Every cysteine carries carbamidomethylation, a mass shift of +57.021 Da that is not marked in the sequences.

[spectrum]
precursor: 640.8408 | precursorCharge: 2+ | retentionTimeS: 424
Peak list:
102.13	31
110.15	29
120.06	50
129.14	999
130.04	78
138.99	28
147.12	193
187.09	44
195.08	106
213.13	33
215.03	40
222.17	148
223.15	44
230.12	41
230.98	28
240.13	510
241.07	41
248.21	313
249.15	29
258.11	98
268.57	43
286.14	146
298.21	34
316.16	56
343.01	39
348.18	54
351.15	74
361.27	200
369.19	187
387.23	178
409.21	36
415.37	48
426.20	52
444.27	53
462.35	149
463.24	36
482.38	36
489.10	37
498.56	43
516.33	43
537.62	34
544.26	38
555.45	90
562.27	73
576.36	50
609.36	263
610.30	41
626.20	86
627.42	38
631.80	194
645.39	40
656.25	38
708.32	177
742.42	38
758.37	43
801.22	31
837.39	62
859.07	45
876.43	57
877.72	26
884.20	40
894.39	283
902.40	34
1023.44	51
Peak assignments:
147.12,y1 +K
248.21,y2 +T
361.27,y3 +L
462.35,y4 +T
609.36,y5 +F
708.32,y6 +V
837.39,y7 +E
894.39,y8 +G
1023.44,y9 +E
576.36,y10^2 +K
258.11,b2 +EK
387.23,b3 +E
129.14,y1-H2O
876.43,y8-H2O
240.13,b2-H2O
369.19,b3-H2O
426.20,b4-H2O
902.40,b8-H2O
102.13,a1
631.80,precursor-H2O^2
120.06,imm(F)
463.24,y4 M+1
610.30,y5 M+1
Best candidate: EKEGEVFTLTK
Reliability: confident, 99%
PTMs: none
Formula: C57H93N13O20
Mass error: +0.8 ppm
Matched intensity: 67%
Bonds covered: 10 of 10
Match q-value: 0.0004
Observed mass: 1279.667 Da

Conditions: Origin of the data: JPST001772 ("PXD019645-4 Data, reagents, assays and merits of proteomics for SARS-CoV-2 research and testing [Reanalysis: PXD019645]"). Digestion was done with trypsin. MS/MS acquired on Orbitrap Fusion Lumos. Expect fragment mass errors of up to 0.5 m/z.